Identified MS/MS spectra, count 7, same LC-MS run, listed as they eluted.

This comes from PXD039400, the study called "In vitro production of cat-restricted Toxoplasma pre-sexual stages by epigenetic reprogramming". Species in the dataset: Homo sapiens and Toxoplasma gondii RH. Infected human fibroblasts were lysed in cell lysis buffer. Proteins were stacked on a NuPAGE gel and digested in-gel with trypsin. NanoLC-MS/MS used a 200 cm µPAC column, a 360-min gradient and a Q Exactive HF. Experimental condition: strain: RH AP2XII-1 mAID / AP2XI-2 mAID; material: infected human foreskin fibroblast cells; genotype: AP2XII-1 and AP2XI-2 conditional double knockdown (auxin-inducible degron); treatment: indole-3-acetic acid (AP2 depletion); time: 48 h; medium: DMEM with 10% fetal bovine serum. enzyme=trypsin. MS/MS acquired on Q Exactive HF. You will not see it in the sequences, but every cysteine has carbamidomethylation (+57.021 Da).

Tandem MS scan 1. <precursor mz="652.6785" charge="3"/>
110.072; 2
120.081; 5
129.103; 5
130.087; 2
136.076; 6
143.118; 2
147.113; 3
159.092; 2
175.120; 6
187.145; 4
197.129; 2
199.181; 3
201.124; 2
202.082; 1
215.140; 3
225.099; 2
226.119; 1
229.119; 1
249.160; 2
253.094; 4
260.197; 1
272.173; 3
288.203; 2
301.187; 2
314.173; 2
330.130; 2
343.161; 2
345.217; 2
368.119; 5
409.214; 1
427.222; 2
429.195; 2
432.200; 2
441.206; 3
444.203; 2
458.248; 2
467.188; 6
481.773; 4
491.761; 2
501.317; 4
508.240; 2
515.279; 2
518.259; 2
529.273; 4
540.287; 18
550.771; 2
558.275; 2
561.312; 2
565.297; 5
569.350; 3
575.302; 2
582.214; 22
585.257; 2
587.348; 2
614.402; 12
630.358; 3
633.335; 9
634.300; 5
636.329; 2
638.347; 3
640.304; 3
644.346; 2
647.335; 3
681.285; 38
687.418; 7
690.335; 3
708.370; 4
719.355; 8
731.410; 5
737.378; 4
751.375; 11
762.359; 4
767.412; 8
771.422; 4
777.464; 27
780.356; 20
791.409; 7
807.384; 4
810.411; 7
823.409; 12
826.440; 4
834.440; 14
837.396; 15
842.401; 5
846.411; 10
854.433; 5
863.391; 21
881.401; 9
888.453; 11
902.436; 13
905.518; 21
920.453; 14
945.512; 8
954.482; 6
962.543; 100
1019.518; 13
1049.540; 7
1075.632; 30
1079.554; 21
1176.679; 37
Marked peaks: immonium H = 110.072, y1-H2O = 129.103, y1-NH3 = 130.087, immonium Y = 136.076, y1 = 147.113, int(TL-CO) = 187.145, int(TL-H2O) = 197.129, int(VT) = 201.124, int(TL) = 215.140, a2 = 225.099, b2 = 253.094, int(VDV) = 314.173, int(DVD) = 330.130, y3 = 345.217, b3 = 368.119, b8-H2O++ = 432.200, b8++ = 441.206, b4 = 467.188, y8++ = 481.773, y4 = 501.317, int(QYLR) = 561.312, b5 = 582.214, y5 = 614.402, b6 = 681.285, b13-H2O++ = 719.355, y6 = 777.464, b7 = 780.356, b15-NH3++ = 846.411, b8-H2O = 863.391, b8 = 881.401, y7 = 905.518, y8-NH3 = 945.512, y8 = 962.543, y9 = 1075.632, y10 = 1176.679
Best match: DHDVDVVTLGQYLRPTK (99%)

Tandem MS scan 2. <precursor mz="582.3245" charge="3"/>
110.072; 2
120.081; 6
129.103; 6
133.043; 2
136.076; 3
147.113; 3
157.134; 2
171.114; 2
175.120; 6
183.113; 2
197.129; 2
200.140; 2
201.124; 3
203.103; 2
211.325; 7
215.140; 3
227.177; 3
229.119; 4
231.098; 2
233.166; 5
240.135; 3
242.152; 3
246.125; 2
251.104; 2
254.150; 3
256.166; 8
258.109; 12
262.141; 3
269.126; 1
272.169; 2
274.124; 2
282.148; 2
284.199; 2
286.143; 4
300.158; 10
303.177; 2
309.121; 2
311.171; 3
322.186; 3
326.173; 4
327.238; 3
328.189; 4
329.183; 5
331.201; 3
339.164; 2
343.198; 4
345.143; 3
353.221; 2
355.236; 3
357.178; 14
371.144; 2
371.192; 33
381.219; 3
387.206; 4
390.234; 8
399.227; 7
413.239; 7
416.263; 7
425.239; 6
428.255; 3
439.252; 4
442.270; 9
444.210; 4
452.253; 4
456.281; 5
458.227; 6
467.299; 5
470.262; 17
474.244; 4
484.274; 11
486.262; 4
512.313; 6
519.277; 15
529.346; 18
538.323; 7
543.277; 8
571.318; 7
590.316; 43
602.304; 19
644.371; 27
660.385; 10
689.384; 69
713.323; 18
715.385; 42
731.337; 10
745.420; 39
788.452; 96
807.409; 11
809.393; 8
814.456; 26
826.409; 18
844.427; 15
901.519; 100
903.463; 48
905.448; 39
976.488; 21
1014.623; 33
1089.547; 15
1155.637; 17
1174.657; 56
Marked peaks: y1-H2O = 129.103, immonium C(cam) = 133.043, y1 = 147.113, int(VA) = 171.114, b2-H2O = 197.129, int(TE-CO) = 203.103, b2 = 215.140, int(LL) = 227.177, int(TE) = 231.098, int(LC-CO) = 246.125, y2 = 262.141, int(LC) = 274.124, int(VAE-H2O) = 282.148, int(VAE) = 300.158, int(AEK-H2O) = 311.171, b3-H2O = 326.173, int(AEK) = 329.183, int(ENL-H2O) = 339.164, int(TEN) = 345.143, int(ENL) = 357.178, int(LCL) = 387.206, y3 = 390.234, int(VVAE) = 399.227, int(VAEK) = 428.255, y8-H2O++ = 442.270, int(AEKD) = 444.210, b4 = 458.227, y4 = 519.277, b5 = 571.318, y5 = 590.316, y11++ = 644.371, y6 = 689.384, b6-H2O = 713.323, b6 = 731.337, y7 = 788.452, b7-H2O = 826.409, b7 = 844.427, y9 = 1014.623, b10 = 1155.637, y10 = 1174.657
Best match: LTENLCLLVVAEKDK (99%)
Probable co-eluting peptide: LASIVEQVSVLQNQGR, 3+, precursor 580.99. Ions: y1 = 175.120, y4 = 474.244, y5 = 602.304, y6 = 715.385, y7 = 814.456

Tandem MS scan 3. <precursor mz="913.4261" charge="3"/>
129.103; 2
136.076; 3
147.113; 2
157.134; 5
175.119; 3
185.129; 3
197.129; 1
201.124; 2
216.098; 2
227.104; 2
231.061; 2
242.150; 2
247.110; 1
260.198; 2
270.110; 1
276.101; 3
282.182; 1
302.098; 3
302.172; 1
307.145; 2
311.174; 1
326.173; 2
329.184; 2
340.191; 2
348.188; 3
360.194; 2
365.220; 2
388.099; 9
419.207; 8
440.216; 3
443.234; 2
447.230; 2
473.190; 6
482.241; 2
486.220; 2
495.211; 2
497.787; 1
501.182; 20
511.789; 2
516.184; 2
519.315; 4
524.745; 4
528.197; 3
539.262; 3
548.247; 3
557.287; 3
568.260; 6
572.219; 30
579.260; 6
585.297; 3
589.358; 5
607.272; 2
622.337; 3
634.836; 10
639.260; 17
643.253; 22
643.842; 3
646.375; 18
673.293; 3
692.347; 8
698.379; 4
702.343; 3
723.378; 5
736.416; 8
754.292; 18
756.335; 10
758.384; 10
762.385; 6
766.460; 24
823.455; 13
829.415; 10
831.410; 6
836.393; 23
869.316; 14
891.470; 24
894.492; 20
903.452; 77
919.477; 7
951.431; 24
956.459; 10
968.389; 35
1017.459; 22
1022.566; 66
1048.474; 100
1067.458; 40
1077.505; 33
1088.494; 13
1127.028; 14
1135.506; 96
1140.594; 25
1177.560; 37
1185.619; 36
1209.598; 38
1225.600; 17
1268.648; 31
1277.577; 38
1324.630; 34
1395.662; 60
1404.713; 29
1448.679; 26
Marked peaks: y1-H2O = 129.103, y1 = 147.113, a2 = 157.134, b2 = 185.129, b3 = 242.150, y2 = 260.198, int(GED) = 302.098, int(EKA-H2O) = 311.174, int(EKA) = 329.184, b5 = 486.220, b6 = 585.297, y5 = 589.358, y6 = 736.416, b14-H2O++ = 756.335, y14++ = 762.385, y7 = 823.455, y8 = 894.492, y19++ = 1077.505, y20++ = 1127.028, y11 = 1209.598, y23++ = 1277.577, y12 = 1324.630, y13 = 1395.662
Best match: ALGEDVDQEEEKADGEEASFTDILK (99%)

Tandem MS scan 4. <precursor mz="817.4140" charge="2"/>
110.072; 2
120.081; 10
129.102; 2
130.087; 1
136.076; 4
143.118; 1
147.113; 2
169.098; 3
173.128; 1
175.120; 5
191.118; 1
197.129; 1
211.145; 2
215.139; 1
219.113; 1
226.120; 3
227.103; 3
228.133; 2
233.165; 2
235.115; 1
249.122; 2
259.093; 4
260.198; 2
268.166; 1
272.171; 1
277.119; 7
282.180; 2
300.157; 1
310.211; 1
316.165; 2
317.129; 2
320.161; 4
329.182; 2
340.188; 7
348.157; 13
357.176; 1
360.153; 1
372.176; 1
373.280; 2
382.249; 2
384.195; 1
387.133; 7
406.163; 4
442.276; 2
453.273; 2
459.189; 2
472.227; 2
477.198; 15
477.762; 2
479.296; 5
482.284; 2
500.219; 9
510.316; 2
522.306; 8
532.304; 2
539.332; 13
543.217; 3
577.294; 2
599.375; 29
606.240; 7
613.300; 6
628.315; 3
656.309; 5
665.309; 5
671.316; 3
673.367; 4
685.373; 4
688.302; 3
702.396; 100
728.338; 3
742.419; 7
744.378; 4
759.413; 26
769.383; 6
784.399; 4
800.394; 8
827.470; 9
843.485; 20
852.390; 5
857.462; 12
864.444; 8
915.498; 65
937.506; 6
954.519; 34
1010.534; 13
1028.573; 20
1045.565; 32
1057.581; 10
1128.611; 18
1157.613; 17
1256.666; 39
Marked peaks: immonium F = 120.081, y1-H2O = 129.102, y1-NH3 = 130.087, y1 = 147.113, y2 = 260.198, int(ELG) = 300.157, int(GVC) = 317.129, a3 = 320.161, int(PEI) = 340.188, b3 = 348.157, int(EEL) = 372.176, y3 = 373.280, int(CPE) = 387.133, int(FEE) = 406.163, int(PEII) = 453.273, b4-H2O = 459.189, b4 = 477.198, int(CPEI) = 500.219, y5 = 599.375, b5 = 606.240, y13-NH3++ = 744.378, y6 = 759.413, y8 = 915.498, y9 = 1028.573, y10 = 1157.613
Best match: [+42.0106]-SAFEELGVCPEIIK (99%)

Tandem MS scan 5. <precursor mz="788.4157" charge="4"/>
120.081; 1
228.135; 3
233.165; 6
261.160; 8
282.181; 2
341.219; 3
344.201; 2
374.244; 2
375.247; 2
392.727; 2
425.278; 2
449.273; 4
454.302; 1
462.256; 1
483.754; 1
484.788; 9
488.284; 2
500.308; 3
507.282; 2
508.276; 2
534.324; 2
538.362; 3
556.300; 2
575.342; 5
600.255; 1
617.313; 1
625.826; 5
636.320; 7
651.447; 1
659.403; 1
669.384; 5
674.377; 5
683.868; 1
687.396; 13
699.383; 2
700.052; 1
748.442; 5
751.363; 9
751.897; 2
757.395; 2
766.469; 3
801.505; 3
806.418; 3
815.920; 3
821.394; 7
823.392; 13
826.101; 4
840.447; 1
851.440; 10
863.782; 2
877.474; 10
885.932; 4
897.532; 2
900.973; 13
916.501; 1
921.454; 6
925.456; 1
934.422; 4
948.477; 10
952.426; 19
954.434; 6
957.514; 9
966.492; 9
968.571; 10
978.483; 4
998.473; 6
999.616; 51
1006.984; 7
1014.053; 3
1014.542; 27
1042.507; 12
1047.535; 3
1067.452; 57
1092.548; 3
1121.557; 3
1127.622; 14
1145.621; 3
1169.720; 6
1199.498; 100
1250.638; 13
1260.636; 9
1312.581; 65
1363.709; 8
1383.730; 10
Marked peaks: immonium F = 120.081, int(VAG) = 228.135, int(PLA) = 282.181, b6++ = 344.201, b7++ = 392.727, b8++ = 449.273, b9++ = 484.788, y4 = 488.284, b10++ = 534.324, b5-H2O = 556.300, a6 = 659.403, b6-H2O = 669.384, y11-NH3++ = 683.868, b6 = 687.396, y6 = 748.442, y7 = 877.474, y14++ = 885.932, b8 = 897.532, y15++ = 921.454, b18++ = 948.477, b9 = 968.571, y16++ = 978.483, y17-NH3++ = 998.473, y17++ = 1006.984, y8 = 1014.542, y18++ = 1042.507, y9 = 1127.622, y11 = 1383.730
Best match: HVLHSIPLAVAGNAEEEQQIHEFIEIAR (99%)

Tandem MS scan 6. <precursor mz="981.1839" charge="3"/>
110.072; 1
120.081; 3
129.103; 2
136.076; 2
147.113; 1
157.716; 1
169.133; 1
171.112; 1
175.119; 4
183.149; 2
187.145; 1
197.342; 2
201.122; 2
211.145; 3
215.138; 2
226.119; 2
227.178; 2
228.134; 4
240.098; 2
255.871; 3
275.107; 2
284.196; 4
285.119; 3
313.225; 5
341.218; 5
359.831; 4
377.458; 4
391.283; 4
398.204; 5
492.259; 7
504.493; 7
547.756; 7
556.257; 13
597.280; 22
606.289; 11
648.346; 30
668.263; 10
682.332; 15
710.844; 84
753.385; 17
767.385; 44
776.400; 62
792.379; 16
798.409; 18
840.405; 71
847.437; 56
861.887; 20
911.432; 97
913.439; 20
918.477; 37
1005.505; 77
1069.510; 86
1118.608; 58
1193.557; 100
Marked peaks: immonium H = 110.072, immonium Y = 136.076, int(IG) = 171.112, y1 = 175.119, int(LS) = 201.122, int(IGG) = 228.134, int(GLL) = 284.196, int(IGGL) = 341.218, y4-CH4SO = 492.259, b13++ = 547.756, y4 = 556.257, b14++ = 597.280, y13++ = 648.346, b7 = 668.263, b16++ = 682.332, b17++ = 710.844, b18++ = 767.385, y8-CH4SO = 776.400, y8 = 840.405, y9-CH4SO = 847.437, y9 = 911.432, y10-CH4SO = 918.477, y11 = 1069.510, b14 = 1193.557
Best match: EEGSGHAGAIAGGVIGGLLLLSAAGAGVAYM[+15.9949]R (90%)

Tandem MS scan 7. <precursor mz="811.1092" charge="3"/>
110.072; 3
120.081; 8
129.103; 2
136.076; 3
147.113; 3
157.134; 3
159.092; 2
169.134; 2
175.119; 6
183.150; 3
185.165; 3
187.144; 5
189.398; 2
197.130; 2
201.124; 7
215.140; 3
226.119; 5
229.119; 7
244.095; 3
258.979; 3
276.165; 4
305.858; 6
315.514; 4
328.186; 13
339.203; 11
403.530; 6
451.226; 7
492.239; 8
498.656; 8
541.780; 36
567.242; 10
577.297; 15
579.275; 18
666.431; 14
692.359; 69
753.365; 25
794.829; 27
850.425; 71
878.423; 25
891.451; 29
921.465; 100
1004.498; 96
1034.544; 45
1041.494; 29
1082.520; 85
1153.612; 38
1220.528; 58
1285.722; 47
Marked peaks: immonium Y = 136.076, y1 = 175.119, y2 = 276.165, y4 = 492.239, y5 = 579.275, y6 = 692.359, y8 = 850.425, y9 = 921.465, y10 = 1034.544
Best match: YPPVSDLQLSALLLASAISSETR (90%)